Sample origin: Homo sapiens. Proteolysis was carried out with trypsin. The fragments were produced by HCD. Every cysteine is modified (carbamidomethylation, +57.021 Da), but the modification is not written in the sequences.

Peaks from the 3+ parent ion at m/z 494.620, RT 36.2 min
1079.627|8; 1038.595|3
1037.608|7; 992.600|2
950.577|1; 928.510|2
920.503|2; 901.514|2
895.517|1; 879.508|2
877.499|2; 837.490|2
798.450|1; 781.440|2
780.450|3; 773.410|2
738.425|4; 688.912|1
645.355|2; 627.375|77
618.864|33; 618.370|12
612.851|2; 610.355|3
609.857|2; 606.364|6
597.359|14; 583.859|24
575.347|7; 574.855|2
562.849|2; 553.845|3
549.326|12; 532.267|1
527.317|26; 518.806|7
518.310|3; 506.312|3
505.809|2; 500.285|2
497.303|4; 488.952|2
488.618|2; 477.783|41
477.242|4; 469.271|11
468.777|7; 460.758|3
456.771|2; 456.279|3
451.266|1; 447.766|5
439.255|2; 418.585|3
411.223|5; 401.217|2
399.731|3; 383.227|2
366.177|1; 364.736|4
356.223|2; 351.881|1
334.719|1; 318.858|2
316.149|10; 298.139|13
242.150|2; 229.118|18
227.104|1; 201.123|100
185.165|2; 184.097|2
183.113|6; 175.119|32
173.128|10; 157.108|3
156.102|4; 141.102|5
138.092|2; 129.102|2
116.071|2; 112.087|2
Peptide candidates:
1. DLSLVPERLQRR - 0.90
Modifications: none; Chemical formula: C63H112N22O19; From protein: Tubulin-specific chaperone C (TBCC, Q15814); Taxon: Homo sapiens; Precursor neutral mass: 1480.838 Da; Order not shown by the fragments: P6-E7, R8-R11
Assigned peaks: 112.087: imm(R-NH3); 157.108: y1-H2O; 175.119: y1; 201.123: a2; 227.104: int. PE; 229.118: b2; 242.150: int. LQ; 298.139: b3-H2O; 316.149: b3; 356.223: y5-NH3++; 364.736: y5++; 411.223: b4-H2O; 418.585: y10+++; 439.255: int. LVPE; 456.279: y11+++; 468.777: y7-H2O++; 469.271: y7-NH3++; 477.783: y7++; 488.618: p-H2O+++; 488.952: p-NH3+++; 518.310: y8-H2O++; 518.806: y8-NH3++; 527.317: y8++; 574.855: y9-H2O++; 575.347: y9-NH3++; 583.859: y9++; 618.370: y10-H2O++; 618.864: y10-NH3++; 627.375: y10++; 780.450: int. PERLQR